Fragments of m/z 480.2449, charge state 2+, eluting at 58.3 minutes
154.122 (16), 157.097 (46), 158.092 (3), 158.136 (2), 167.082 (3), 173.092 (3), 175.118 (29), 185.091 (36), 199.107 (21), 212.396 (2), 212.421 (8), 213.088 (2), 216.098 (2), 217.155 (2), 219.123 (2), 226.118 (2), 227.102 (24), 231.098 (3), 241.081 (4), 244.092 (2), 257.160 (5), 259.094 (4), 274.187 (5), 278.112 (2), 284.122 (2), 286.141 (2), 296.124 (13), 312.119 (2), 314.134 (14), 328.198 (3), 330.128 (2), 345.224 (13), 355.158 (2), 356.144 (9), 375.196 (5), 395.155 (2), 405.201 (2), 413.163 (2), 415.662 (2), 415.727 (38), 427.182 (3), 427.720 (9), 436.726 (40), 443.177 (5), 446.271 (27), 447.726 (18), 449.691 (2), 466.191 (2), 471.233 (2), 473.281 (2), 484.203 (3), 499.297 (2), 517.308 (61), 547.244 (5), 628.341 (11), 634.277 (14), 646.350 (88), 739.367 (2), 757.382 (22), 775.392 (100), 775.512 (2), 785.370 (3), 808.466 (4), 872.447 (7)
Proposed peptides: {"SPEEATAVR": "very strong"}
Modifications: none | Calculated mass: 958.4720 Da | Mass error: +3.4 ppm | From protein: Protein kinase domain-containing protein (CHLRE_10g457700v5, A0A2K3DBM5) | Protein positions: 3-11 | Organism: Chlamydomonas reinhardtii | Neutral mass: 958.475 Da | Specificity: one end was not made by the enzyme
Explained peaks:
154.122 16 n/a
157.097 46 a(2)
158.092 3 y(1)-NH3
158.136 2 n/a
167.082 3 b(2)-H2O
173.092 3 internal AT
175.118 29 y(1)
185.091 36 b(2)
199.107 21 internal PE-CO
212.396 2 n/a
212.421 8 n/a
213.088 2 n/a
216.098 2 n/a
217.155 2 n/a
219.123 2 n/a
226.118 2 n/a
227.102 24 internal PE
231.098 3 internal EE-CO
241.081 4 internal EE-H2O
244.092 2 n/a
257.160 5 y(2)-NH3
259.094 4 internal EE
274.187 5 y(2)
278.112 2 n/a
284.122 2 n/a
286.141 2 a(3)
296.124 13 b(3)-H2O
312.119 2 internal EEA-H2O
314.134 14 b(3)
328.198 3 y(3)-NH3
330.128 2 internal EEA
345.224 13 y(3)
355.158 2 n/a
356.144 9 internal PEE
375.196 5 n/a
395.155 2 n/a
405.201 2 n/a
413.163 2 n/a
415.662 2 n/a
415.727 38 n/a
427.182 3 internal PEEA
427.720 9 y(8)-H2O^2
436.726 40 y(8)^2
443.177 5 b(4)
446.271 27 y(4)
447.726 18 n/a
449.691 2 n/a
466.191 2 n/a
471.233 2 prec-H2O^2
473.281 2 n/a
484.203 3 n/a
499.297 2 y(5)-H2O
517.308 61 y(5)
547.244 5 n/a
628.341 11 y(6)-H2O
634.277 14 n/a
646.350 88 y(6)
739.367 2 n/a
757.382 22 y(7)-H2O
775.392 100 y(7)
775.512 2 n/a
785.370 3 b(8)
808.466 4 n/a
872.447 7 y(8)

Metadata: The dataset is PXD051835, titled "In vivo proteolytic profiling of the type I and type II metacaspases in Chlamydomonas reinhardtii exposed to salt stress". Species of origin: Chlamydomonas reinhardtii. Sample conditions: material: cells; extract: N-terminal peptides enriched by strong cation exchange; mix: wild type (light label) and metacaspase mutant (heavy label). The proteins underwent trypsin digestion. Acquired on Q Exactive HF with HCD.